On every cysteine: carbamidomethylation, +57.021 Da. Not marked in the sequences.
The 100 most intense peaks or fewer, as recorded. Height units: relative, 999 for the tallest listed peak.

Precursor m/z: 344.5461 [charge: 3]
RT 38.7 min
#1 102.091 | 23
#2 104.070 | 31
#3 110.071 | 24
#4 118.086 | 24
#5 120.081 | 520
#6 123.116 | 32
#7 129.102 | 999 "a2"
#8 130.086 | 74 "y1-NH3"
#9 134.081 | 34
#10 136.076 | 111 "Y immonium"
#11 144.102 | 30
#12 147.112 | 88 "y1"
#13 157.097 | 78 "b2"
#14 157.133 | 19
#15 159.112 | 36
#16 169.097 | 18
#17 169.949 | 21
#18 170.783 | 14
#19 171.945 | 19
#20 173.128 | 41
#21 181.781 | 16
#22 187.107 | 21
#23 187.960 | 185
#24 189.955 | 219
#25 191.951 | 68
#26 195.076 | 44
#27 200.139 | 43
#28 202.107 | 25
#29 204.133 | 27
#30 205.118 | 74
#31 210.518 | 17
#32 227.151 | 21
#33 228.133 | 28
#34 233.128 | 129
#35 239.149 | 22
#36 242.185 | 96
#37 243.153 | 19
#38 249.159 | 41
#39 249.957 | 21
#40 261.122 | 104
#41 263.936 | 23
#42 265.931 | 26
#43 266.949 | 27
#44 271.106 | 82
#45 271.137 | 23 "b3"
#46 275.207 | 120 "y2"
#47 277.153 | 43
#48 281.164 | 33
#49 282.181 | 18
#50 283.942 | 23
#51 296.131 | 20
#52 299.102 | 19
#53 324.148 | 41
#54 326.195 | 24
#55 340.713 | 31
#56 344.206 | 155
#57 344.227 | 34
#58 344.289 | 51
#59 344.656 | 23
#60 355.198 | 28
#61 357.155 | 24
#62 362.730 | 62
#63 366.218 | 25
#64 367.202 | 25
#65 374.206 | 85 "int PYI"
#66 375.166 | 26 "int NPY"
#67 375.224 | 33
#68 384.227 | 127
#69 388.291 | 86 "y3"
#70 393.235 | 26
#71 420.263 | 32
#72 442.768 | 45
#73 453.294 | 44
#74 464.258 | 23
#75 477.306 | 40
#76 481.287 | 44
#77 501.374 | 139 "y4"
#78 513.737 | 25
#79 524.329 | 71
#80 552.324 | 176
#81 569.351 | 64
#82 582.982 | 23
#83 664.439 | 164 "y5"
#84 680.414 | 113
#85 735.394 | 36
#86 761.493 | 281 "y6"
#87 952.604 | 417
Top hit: GVNPYILKK
Est. probability: 99%
Modifications: none
Chemical formula: C49H82N12O12
Protein's organism: Homo sapiens
Measured neutral mass: 1030.616 Da
Order taken from the database: G1-V2

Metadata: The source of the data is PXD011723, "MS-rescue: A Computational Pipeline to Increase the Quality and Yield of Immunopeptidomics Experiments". Sample origin: Homo sapiens. Protease treatment was omitted before the peptides were measured. Mass spectrometer used: Orbitrap Fusion Lumos.